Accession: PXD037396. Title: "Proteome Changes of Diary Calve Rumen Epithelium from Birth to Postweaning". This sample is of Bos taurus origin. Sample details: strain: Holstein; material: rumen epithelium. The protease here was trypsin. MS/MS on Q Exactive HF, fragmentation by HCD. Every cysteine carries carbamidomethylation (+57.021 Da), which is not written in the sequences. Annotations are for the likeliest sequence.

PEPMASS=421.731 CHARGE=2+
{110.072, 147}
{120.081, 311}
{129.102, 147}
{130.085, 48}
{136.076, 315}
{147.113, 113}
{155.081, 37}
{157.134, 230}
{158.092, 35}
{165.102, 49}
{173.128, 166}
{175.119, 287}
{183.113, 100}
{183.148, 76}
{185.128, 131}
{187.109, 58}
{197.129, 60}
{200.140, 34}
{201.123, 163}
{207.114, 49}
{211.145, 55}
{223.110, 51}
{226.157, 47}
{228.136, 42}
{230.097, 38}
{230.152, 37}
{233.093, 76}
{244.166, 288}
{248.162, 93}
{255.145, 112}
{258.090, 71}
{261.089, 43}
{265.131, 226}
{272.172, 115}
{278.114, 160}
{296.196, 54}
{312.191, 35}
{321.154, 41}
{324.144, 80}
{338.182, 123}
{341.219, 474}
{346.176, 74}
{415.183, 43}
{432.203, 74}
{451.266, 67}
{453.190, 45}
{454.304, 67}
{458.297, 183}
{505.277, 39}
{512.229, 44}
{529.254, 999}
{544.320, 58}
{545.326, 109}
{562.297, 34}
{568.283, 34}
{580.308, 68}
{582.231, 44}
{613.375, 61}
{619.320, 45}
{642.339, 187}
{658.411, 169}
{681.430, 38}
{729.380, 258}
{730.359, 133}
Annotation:
175.119: y1
272.172: y2
432.203: y3
529.254: y4
265.131: y4^2
642.339: y5
201.123: b2
158.092: y1-NH3
255.145: y2-NH3
512.229: y4-NH3
183.113: b2-H2O
296.196: b3-H2O
173.128: a2
Best match: LSLPCPR
Confidence: 0.99
Formula: C36H63N11O10S | Explained intensity: 33% | Bonds covered: 5 of 6 | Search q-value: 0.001 | Protein's organism: Bos taurus | Neutral mass: 841.447 Da | Order taken from the database: L1-S2
Likely co-fragmented peptide: WHEEVEIYR [z=3] - b2 324.144, y2 338.182, y3 451.266, b3 453.190, y4 580.308, b4 582.231